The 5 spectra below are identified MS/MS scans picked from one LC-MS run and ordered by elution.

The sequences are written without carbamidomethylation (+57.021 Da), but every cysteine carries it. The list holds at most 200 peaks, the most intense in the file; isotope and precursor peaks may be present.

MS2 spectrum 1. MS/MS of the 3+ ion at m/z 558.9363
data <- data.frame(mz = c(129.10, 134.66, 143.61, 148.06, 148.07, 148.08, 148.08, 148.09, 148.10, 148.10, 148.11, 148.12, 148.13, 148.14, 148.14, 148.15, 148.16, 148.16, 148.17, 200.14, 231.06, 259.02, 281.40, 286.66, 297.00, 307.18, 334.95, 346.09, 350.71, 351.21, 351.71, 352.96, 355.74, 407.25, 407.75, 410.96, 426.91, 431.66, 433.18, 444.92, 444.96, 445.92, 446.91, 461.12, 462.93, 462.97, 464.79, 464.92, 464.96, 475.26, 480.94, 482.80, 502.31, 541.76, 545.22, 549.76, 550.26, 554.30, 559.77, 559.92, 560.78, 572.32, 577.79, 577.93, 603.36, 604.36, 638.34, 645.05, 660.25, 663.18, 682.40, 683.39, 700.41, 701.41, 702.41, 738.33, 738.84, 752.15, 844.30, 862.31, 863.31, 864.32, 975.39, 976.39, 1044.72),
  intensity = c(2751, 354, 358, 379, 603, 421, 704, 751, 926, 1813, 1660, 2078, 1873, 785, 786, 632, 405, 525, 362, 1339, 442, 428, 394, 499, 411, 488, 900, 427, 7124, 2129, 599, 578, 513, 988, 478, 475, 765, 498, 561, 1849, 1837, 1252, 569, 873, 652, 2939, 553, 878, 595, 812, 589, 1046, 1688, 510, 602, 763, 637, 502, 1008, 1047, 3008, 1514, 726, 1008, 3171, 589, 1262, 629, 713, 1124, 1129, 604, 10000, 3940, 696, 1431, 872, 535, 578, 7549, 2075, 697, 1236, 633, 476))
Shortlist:
1. AKDDDDSDIPTAQRK 0.99
Molecular formula: C67H111N21O29
Precursor mass error: +0.8 ppm
Peak identities: 129.10 (y1-18), 200.14 (b2), 231.06 (internal DD), 346.09 (internal DDD), 350.71 (y6^2), 351.21 (y6^2 M+1), 407.25 (y7^2), 407.75 (y7^2 M+1), 431.66 (b8^2), 461.12 (internal DDDD), 502.31 (y4), 545.22 (b5), 554.30 (internal PTAQR), 603.36 (y5), 604.36 (y5 M+1), 660.25 (b6), 682.40 (y6-18), 700.41 (y6), 701.41 (y6 M+1), 702.41 (y6 M+2), 738.33 (y13^2), 738.84 (y13^2 M+1), 844.30 (b8-18), 862.31 (b8), 863.31 (b8 M+1), 864.32 (b8 M+2), 975.39 (b9), 976.39 (b9 M+1)

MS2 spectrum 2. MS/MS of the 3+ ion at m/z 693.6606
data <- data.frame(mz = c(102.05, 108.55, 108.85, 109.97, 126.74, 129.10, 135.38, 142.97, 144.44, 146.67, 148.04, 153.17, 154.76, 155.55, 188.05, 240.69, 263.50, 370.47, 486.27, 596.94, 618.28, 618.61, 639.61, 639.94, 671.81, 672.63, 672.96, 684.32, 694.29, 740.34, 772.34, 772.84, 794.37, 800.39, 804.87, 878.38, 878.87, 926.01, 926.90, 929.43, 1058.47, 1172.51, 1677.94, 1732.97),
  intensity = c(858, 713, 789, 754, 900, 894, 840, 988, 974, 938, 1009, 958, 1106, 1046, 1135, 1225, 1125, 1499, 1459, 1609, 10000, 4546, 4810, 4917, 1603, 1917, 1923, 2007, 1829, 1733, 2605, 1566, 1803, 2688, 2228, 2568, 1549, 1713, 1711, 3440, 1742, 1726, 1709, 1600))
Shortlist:
1. RLSEGQEEENLENEM(ox)KK 0.90
Molecular formula: C83H139N25O35S
Precursor mass error: +0.7 ppm
Peak identities: 102.05 (immonium E), 129.10 (y1-18), 486.27 (b4), 794.37 (y6), 800.39 (b7), 929.43 (b8), 1058.47 (b9), 1172.51 (b10)

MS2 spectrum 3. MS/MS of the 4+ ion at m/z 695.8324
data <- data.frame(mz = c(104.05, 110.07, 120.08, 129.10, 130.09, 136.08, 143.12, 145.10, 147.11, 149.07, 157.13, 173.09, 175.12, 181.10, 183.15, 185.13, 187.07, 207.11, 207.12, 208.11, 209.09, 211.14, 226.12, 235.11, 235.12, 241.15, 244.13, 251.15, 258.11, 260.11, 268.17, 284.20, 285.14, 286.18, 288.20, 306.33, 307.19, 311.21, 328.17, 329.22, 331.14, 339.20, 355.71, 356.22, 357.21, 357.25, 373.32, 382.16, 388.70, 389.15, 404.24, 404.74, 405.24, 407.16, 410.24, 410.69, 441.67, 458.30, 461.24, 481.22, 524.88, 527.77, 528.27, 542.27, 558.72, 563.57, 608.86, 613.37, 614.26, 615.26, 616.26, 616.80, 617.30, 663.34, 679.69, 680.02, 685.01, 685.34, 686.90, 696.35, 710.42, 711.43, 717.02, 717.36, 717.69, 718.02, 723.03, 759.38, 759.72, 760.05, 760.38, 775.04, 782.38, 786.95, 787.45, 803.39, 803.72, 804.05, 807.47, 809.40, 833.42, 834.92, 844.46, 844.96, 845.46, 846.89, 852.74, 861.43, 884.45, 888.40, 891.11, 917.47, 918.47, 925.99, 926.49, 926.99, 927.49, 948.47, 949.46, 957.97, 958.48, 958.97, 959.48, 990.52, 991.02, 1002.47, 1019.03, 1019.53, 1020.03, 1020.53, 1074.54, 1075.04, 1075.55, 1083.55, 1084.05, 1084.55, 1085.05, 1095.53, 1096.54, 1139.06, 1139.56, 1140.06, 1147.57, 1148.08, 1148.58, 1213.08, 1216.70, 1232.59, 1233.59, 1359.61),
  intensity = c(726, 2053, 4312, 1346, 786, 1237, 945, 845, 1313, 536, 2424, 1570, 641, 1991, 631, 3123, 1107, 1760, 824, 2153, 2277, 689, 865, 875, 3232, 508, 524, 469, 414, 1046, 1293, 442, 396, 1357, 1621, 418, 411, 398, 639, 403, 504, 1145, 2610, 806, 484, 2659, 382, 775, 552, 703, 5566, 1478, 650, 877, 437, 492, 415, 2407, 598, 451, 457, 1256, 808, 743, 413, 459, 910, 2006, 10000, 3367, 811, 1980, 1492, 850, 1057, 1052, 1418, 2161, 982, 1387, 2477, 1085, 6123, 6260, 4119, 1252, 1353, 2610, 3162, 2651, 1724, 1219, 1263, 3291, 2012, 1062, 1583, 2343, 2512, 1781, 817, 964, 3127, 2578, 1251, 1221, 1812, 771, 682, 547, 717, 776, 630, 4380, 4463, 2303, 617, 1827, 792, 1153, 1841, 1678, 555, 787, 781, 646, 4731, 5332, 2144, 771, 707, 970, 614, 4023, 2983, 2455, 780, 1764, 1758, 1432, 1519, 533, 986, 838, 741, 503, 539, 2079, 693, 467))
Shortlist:
1. QPFSGDPHM(ox)VSVHIHFSNSSDTPIK 0.99
Molecular formula: C122H182N34O39S
Precursor mass error: -0.7 ppm
Peak identities: 104.05 (immonium M), 110.07 (immonium H), 120.08 (immonium F), 129.10 (y1-18), 130.09 (y1-17), 147.11 (y1), 208.11 (b2-18), 209.09 (b2-17), 226.12 (b2), 268.17 (internal VSV-18), 286.18 (internal VSV), 357.25 (y3), 382.16 (internal PHM(ox)), 407.16 (internal FSGD), 458.30 (y4), 481.22 (internal PHM(ox)V), 614.26 (b6-18), 615.26 (b6-18 M+1), 616.26 (b6-18 M+2), 616.80 (y11^2), 617.30 (y11^2 M+1), 717.02 (y19^3), 717.36 (y19^3 M+1), 717.69 (y19^3 M+2), 718.02 (y19^3 M+3), 803.39 (y22^3), 803.72 (y22^3 M+1), 804.05 (y22^3 M+2), 834.92 (y15^2), 861.43 (y8), 884.45 (y16^2), 948.47 (y9), 957.97 (y17^2), 958.48 (y17^2 M+1), 958.97 (y17^2 M+2), 959.48 (y17^2 M+3), 1095.53 (y10), 1096.54 (y10 M+1), 1232.59 (y11), 1233.59 (y11 M+1)

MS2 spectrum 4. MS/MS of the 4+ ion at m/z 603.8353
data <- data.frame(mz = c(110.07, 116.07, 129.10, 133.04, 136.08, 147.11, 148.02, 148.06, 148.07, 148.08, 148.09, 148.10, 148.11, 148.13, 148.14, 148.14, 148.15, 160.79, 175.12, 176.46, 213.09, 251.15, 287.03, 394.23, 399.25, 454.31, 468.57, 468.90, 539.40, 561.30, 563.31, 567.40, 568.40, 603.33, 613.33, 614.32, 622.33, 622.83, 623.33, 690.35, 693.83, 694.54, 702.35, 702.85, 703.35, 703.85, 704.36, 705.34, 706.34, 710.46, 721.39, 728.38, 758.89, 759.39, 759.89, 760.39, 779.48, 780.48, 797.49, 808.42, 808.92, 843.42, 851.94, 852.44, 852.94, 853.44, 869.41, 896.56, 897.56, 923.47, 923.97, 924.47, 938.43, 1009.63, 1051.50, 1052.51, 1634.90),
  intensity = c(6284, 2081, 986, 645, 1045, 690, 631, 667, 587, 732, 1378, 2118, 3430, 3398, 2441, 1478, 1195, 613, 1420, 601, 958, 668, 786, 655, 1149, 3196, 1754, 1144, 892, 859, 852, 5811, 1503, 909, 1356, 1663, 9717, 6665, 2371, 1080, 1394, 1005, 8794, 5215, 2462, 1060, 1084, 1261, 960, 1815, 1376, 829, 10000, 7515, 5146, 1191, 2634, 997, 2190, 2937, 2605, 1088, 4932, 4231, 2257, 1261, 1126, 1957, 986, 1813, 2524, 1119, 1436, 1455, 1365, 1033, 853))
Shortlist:
1. RVVIIESVLCPSHFRETLTR 0.90
Molecular formula: C106H178N32O30S
Precursor mass error: +0.6 ppm
Peak identities: 110.07 (immonium H), 133.04 (immonium C(cam)), 175.12 (y1), 399.25 (b7^2), 468.57 (y11^3), 468.90 (y11^3 M+1), 613.33 (y10-18^2), 622.33 (y10^2), 622.83 (y10^2 M+1), 623.33 (y10^2 M+2), 693.83 (y11-17^2), 702.35 (y11^2), 702.85 (y11^2 M+1), 703.35 (y11^2 M+2), 703.85 (y11^2 M+3), 710.46 (b6), 758.89 (y12^2), 759.39 (y12^2 M+1), 759.89 (y12^2 M+2), 760.39 (y12^2 M+3), 779.48 (b7-18), 780.48 (b7-18 M+1), 797.49 (b7), 808.42 (y13^2), 808.92 (y13^2 M+1), 843.42 (y14-17^2), 851.94 (y14^2), 852.44 (y14^2 M+1), 852.94 (y14^2 M+2), 853.44 (y14^2 M+3), 896.56 (b8), 897.56 (b8 M+1)

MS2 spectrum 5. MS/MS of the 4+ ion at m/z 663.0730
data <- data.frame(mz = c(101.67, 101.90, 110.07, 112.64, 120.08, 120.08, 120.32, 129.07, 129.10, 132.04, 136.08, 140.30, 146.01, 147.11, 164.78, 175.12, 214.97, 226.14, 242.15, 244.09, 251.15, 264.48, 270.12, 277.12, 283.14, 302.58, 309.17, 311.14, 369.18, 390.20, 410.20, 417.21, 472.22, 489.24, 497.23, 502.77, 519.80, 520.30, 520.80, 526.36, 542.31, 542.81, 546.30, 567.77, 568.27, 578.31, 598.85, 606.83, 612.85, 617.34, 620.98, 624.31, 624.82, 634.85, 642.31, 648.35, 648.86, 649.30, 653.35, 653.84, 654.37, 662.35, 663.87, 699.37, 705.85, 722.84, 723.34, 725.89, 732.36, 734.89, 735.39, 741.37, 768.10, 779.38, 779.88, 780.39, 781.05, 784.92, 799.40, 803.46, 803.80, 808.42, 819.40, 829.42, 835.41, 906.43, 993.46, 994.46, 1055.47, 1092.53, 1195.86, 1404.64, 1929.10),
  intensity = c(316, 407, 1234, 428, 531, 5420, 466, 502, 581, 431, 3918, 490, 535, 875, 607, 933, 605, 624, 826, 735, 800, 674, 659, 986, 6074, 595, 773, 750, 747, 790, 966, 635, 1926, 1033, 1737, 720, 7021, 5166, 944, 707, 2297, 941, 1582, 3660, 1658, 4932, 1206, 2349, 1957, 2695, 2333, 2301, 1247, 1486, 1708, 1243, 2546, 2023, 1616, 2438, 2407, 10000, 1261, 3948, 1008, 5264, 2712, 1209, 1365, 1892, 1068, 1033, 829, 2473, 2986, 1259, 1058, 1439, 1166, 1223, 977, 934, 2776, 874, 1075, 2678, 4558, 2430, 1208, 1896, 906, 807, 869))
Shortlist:
1. FYDQLNHHIFELVSSSDANERK 0.99
Molecular formula: C117H173N33O38
Precursor mass error: +0.4 ppm
Peak identities: 110.07 (immonium H), 120.08 (immonium F), 129.10 (y1-18), 136.08 (immonium Y), 147.11 (y1), 283.14 (a2), 309.17 (y5^2), 311.14 (b2), 390.20 (internal IFE), 410.20 (y7^2), 497.23 (y9^2), 546.30 (y4), 617.34 (y5), 649.30 (b5-18), 722.84 (b11^2), 723.34 (b11^2 M+1), 732.36 (y6), 741.37 (y13^2), 779.38 (b12^2), 779.88 (b12^2 M+1), 780.39 (b12^2 M+2), 819.40 (y7), 906.43 (y8), 993.46 (y9), 994.46 (y9 M+1), 1055.47 (b8), 1092.53 (y10)

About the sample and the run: In terms of species, the sample is from Homo sapiens. Structural study of the dynactin complex combining cryo-EM with crosslinking mass spectrometry to build models of the shoulder and pointed end. Purified dynactin was crosslinked with BS3, digested, and crosslinked peptides were enriched by strong cation exchange and size exclusion chromatography fractionation before LC-MS/MS; crosslinks support subunit assignment. Conditions of this sample: run type: fraction series; material: purified dynactin complex from brain; treatment: BS3 crosslinking; dose: 1.5 mM BS3; time: 2 hours crosslinking at 4 °C; extract: strong cation exchange crosslink enrichment; fraction: SCX fractions 22-23. The digestion used trypsin. Note that the instrument was Orbitrap Fusion Lumos.